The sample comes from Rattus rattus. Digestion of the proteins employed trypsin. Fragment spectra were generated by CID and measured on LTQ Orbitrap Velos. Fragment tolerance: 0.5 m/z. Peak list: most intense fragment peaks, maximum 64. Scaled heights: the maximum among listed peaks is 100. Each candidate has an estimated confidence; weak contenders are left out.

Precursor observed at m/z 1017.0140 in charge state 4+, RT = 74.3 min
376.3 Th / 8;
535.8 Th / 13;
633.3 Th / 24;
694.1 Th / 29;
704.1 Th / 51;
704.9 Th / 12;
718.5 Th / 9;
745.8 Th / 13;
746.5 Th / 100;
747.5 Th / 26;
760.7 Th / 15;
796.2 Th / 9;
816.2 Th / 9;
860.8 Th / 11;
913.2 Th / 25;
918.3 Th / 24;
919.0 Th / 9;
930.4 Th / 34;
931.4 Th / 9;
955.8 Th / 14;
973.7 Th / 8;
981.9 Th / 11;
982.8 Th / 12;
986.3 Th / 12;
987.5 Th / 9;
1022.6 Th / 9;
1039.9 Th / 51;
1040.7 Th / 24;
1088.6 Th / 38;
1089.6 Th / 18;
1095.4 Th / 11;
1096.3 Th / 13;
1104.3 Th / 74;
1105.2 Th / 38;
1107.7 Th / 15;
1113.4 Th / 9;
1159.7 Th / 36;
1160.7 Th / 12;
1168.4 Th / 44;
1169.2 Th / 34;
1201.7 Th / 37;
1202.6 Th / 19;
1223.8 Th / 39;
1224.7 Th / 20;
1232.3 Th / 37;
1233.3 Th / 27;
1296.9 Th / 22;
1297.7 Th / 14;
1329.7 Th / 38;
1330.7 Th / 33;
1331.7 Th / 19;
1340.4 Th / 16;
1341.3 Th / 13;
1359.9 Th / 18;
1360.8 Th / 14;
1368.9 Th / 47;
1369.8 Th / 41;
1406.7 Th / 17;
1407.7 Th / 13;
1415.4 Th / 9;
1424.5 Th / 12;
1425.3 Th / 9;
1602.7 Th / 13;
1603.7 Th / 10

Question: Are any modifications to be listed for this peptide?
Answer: Yes; an iTRAQ 8-plex tag on the N-terminus.

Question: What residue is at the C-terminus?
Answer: R = arginine.

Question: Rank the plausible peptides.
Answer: (itraq8)-AEQLPSSALQGSEQQEDQDEALPSSIQELHQLVR - 0.99

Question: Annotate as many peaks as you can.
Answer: b1 (376.3); b3 (633.3); y12 2+ (704.1); b4 (746.5); y13 2+ (760.7); y14 2+ (796.2); b6 (930.4); b6 isotope (931.4); y17 2+ (981.9); y8 (1022.6); y18 2+ (1039.9); b8 (1088.6); b8 isotope (1089.6); y19 2+ (1104.3); y20 2+ (1168.4); b9 (1201.7); b9 isotope (1202.6); y21 2+ (1232.3); y22 2+ (1296.9); b10 (1329.7); b10 isotope (1330.7); y23 2+ (1340.4); y24 2+ (1368.9); y12 (1406.7); y12 isotope (1407.7)

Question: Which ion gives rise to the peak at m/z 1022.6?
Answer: What appears at m/z 1022.6 is y8, namely the last 8 residues (QELHQLVR), charge 1+.

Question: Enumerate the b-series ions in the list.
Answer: b1, b3, b4, b6, b8, b9 and b10.